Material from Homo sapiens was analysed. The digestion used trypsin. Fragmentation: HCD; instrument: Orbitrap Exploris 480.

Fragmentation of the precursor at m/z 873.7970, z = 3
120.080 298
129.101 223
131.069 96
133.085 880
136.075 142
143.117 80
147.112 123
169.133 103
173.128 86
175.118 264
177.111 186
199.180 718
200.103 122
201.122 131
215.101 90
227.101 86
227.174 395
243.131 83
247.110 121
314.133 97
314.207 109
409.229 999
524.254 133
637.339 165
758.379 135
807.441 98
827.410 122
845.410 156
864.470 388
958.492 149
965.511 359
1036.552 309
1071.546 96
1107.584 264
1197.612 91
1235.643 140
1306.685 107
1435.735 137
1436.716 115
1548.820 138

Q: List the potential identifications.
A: LISPESTVMLLEAQAATGGIIDPHR
Est. probability: 99%

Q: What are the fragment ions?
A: 173.128 [int IS-CO]; 175.118 [y1]; 199.180 [a2]; 200.103 [int AQ]; 201.122 [int IS]; 227.101 [int PE]; 227.174 [b2]; 243.131 [int LE]; 314.133 [int SPE]; 314.207 [b3]; 409.229 [y3]; 524.254 [y4]; 637.339 [y5]; 807.441 [y7]; 864.470 [y8]; 958.492 [b9]; 965.511 [y9]; 1036.552 [y10]; 1107.584 [y11]; 1235.643 [y12]; 1306.685 [y13]; 1435.735 [y14]; 1548.820 [y15]